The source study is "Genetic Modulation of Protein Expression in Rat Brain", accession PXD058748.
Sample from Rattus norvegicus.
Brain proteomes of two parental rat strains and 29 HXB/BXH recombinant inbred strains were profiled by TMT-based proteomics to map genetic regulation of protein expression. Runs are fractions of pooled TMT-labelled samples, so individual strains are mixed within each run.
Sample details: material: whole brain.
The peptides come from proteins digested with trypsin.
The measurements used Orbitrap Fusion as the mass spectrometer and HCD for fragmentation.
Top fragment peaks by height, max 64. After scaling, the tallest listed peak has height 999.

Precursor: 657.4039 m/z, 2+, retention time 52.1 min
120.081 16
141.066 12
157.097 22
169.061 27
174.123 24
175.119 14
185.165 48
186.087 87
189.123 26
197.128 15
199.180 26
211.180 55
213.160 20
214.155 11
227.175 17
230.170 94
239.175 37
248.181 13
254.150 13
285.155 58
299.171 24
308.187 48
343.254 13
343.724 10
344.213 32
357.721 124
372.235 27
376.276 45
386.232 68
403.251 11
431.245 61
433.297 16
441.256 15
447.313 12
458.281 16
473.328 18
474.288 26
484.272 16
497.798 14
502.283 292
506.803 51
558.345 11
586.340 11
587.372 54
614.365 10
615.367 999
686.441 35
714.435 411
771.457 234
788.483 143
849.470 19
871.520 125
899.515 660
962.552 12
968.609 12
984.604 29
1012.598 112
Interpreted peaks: 157.097 -> internal VG; 185.165 -> internal LV-CO; 186.087 -> internal GQ; 189.123 -> y(2); 199.180 -> internal LL-CO; 213.160 -> internal LV; 227.175 -> internal LL; 230.170 -> tag ion; 285.155 -> internal VGQ; 299.171 -> internal GQL; 344.213 -> b(1); 403.251 -> a(2); 431.245 -> b(2); 474.288 -> a(3); 484.272 -> b(3)-H2O; 502.283 -> b(3); 587.372 -> a(4); 615.367 -> b(4); 686.441 -> a(5); 714.435 -> b(5); 771.457 -> b(6); 871.520 -> a(7); 899.515 -> b(7); 984.604 -> a(8); 1012.598 -> b(8)
Proposed sequence: [TMT6plex]-NSALVGQLLVA
Estimated confidence: 99%
Other possibilities: -
Modifications: a TMT 6/10/11-plex tag on the N-terminus
Elemental formula: C56[13C]4H105N14[15N]O17
Bond coverage: 9 of 10
Precursor neutral mass: 1312.793 Da